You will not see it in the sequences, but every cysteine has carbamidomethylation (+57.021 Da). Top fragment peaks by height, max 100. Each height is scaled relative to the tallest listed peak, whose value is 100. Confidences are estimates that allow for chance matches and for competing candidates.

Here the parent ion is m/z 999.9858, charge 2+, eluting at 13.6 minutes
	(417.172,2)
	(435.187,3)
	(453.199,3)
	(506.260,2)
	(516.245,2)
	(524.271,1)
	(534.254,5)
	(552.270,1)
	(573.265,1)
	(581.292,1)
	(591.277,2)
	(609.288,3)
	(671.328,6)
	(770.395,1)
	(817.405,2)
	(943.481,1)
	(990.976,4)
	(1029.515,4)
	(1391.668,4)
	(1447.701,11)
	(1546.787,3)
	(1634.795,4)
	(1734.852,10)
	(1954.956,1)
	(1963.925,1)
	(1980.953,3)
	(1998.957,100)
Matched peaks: p+ = 1998.957, y13+ = 1447.701, y16+ = 1734.852, y5+ = 671.328, b5-H2O+ = 534.254, y9+ = 1029.515, p-H2O++ = 990.976, b4-H2O+ = 435.187, b4+ = 453.199, b6+ = 609.288, b6-H2O+ = 591.277, y9-H2O++ = 506.260, y15++ = 817.405, b5+ = 552.270, a5+ = 524.271, y6+ = 770.395, a6+ = 581.292
Best hit: TYTSVGPTYSTAVHNCLK (highly likely, 90%)
PTMs: only the fixed ones | Monoisotopic mass: 1997.9517 Da | Precursor error: +2.7 ppm | Intensity explained: 88% | Backbone bonds with an ion: 8 of 17 | From protein: Dual specificity calcium/calmodulin-dependent 3',5'-cyclic nucleotide phosphodiesterase 1B (Pde1b, Q01065) | Residues: 141-158 | Protein's organism: Mus musculus | Precursor neutral mass: 1997.957 Da | Stretches of unproven order: T1-Y2, P7-Y9, S10-A12, H14-K18

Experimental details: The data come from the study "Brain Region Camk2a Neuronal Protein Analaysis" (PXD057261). This one is from Mus musculus. Conditions of this sample: extract: BONCAT-labelled protein enrichment (DBCO beads). The proteins had been digested by trypsin. The experiment used timsTOF Pro as its mass spectrometer.